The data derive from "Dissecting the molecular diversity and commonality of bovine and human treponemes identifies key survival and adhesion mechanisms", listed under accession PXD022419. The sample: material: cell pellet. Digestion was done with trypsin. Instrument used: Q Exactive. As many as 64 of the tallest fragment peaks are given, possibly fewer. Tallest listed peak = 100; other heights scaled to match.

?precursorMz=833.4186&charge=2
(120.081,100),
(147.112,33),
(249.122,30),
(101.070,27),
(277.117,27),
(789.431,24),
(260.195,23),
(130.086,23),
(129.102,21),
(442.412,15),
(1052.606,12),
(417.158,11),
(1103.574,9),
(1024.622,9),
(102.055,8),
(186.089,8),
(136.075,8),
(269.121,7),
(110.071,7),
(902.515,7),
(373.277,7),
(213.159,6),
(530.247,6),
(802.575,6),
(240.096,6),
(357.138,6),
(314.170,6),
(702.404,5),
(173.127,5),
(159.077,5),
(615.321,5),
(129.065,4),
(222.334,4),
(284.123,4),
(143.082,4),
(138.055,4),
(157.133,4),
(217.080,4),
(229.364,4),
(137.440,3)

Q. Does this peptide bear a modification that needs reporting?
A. No modification to report.

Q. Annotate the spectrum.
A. y1 = 147.11, y2 = 260.20, y3 = 373.28, y6 = 702.40, y7 = 789.43, y8 = 902.52, b2 = 277.12, y1-H2O = 129.10, y1-NH3 = 130.09, a2 = 249.12, internal-GT = 159.08, internal-SE = 217.08, internal-AEI = 314.17, internal-SEAE = 417.16, imm. Q = 101.07, imm. E = 102.06, imm. F = 120.08

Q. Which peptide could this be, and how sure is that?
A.
1. FEQGTSNLSEAEILK [near certain]

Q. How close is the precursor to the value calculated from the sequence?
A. Expected m/z 833.4201; deviation -1.8 ppm.